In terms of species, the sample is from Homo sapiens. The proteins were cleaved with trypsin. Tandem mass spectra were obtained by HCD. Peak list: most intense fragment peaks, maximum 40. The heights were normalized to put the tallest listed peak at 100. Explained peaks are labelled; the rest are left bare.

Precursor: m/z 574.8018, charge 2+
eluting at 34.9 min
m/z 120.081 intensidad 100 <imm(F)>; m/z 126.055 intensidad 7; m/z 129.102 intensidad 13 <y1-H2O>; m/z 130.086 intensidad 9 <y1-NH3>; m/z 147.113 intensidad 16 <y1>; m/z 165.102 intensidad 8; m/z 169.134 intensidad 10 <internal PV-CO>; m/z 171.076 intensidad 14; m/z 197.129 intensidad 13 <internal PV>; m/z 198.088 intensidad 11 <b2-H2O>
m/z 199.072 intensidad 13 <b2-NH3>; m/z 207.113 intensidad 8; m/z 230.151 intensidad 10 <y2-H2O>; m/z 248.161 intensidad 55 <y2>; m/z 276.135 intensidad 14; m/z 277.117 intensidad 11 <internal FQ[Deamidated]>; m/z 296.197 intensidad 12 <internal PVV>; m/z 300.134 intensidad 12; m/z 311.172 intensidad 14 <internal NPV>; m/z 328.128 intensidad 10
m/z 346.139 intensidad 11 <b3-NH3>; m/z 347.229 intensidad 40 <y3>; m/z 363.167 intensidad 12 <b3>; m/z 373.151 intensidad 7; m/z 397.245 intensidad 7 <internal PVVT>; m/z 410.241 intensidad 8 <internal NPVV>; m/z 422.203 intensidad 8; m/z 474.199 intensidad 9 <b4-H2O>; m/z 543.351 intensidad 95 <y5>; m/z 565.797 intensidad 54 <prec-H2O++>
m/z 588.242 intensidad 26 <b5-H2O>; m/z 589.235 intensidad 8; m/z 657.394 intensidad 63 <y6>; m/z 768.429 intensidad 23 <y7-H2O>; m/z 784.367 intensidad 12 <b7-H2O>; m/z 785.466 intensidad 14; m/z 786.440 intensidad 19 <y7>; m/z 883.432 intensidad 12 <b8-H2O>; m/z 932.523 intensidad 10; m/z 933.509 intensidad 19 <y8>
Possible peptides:
  QSFQ[Deamidated]NPVVTK (95%)
PTMs: deamidation on Q4 | Chemical formula: C51H81N13O17 | Calculated mass: 1147.5873 Da | Organism: Homo sapiens | Neutral mass: 1147.589 Da